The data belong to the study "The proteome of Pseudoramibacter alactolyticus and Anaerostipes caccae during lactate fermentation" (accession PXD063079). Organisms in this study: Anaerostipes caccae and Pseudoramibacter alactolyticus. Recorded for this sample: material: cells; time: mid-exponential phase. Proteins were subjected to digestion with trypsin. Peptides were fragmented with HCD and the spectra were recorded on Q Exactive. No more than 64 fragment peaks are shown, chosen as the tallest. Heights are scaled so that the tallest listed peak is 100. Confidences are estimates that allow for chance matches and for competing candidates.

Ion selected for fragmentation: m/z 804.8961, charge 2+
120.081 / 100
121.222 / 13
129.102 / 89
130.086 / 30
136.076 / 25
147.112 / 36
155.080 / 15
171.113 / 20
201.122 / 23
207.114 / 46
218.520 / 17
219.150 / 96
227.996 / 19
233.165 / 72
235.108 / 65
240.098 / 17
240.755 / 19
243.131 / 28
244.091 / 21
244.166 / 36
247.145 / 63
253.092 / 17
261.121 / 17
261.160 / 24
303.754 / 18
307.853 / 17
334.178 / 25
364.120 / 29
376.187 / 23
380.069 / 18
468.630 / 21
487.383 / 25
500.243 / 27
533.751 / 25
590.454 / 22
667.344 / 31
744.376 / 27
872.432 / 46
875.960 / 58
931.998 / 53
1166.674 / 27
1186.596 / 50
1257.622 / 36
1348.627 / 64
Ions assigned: 147.112 = y1, 244.166 = y2, 744.376 = y6, 872.432 = y7, 1348.627 = y11, 261.160 = b2, 376.187 = b3, 129.102 = y1-18, 130.086 = y1-17, 233.165 = a2, 364.120 = int. DTM(ox), 120.081 = F immonium
Likeliest peptide: FIDTM(ox)IQEEELPK (prob. 0.99)
Modified residues: oxidation on M5
Molecular formula: C71H113N15O25S
Calculated mass: 1607.7753 Da
Precursor error: +1.5 ppm
Explained intensity: 37%
Cleavages seen: 6 of 12
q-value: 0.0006
Protein: Serine--tRNA ligase (serS, B0MH54)
Residues: 243-255
Taxon: Anaerostipes caccae
Order taken from the database: F1-I2, T4-I6, E8-L11